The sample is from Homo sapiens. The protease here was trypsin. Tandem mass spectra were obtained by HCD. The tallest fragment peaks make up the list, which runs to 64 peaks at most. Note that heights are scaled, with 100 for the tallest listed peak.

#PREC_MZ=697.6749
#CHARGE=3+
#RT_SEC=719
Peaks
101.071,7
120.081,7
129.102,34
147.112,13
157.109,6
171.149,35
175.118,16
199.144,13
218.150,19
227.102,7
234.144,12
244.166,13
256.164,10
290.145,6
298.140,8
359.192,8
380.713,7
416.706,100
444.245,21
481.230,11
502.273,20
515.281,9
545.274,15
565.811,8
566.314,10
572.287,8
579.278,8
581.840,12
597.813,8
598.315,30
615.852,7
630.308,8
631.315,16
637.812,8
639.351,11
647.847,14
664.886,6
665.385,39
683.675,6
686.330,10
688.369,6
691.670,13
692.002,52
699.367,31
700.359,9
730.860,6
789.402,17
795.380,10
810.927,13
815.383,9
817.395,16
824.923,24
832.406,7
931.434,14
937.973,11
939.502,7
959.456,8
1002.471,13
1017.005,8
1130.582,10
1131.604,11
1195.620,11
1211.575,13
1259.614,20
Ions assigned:
175.118,y1
502.273,y4
631.315,y5
817.395,y6
931.434,y7
1002.471,y8
1130.582,y9
1259.614,y10
630.308,y10^2
157.109,b2^2
359.192,b5^2
832.406,b6
416.706,b6^2
481.230,b7^2
545.274,b8^2
637.812,b10^2
730.860,b11^2
795.380,b12^2
959.456,y15-NH3^2
699.367,b5-H2O
700.359,b5-NH3
815.383,b6-NH3
572.287,b9-NH3^2
691.670,precursor-H2O^3
692.002,precursor-NH3^3
101.071,Q immonium
120.081,F immonium
Matches:
- RRQFEDEKANWEAQQR (99%)
Modifications: none | Calculated monoisotopic mass: 2090.0042 Da | Bonds covered: 10 of 15 | Protein match: Septin-7 (SEPTIN7, Q16181) | Species: Homo sapiens | Measured neutral mass: 2090.003 Da